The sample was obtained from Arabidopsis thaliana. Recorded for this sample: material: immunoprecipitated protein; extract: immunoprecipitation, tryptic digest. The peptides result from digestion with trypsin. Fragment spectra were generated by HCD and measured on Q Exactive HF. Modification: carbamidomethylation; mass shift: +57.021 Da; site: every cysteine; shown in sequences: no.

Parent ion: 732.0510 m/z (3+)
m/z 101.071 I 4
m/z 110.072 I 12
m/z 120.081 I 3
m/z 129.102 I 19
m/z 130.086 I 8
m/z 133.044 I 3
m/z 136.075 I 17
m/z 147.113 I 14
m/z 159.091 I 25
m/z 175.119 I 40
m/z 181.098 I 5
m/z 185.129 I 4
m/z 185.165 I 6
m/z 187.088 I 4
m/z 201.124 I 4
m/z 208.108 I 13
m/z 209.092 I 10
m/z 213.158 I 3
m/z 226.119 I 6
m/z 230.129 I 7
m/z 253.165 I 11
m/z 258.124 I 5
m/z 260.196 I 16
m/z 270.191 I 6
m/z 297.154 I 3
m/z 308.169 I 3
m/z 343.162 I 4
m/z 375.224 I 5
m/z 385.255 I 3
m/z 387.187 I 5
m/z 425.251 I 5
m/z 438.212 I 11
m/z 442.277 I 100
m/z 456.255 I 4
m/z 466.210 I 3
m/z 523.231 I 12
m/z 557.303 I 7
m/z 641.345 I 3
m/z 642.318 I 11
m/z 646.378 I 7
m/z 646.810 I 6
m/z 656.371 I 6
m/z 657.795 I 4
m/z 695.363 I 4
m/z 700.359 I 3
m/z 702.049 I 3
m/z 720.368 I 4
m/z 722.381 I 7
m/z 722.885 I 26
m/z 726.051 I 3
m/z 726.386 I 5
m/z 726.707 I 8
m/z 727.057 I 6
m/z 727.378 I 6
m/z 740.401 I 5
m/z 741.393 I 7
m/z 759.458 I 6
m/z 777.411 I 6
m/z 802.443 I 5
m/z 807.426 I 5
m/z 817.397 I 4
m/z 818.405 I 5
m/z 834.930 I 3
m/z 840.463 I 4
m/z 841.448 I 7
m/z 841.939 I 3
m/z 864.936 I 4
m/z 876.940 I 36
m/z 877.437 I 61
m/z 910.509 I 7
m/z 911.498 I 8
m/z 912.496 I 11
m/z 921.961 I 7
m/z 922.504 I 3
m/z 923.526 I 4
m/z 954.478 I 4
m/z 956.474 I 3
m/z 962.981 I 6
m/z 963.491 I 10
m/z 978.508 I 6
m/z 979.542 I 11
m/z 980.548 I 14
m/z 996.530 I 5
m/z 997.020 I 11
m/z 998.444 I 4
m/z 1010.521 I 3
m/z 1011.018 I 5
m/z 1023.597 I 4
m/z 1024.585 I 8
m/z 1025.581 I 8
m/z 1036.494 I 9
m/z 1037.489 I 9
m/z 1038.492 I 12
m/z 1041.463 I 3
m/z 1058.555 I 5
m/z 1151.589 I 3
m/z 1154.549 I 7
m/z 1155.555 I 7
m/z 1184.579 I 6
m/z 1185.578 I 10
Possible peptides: unassigned
Observed mass: 2193.131 Da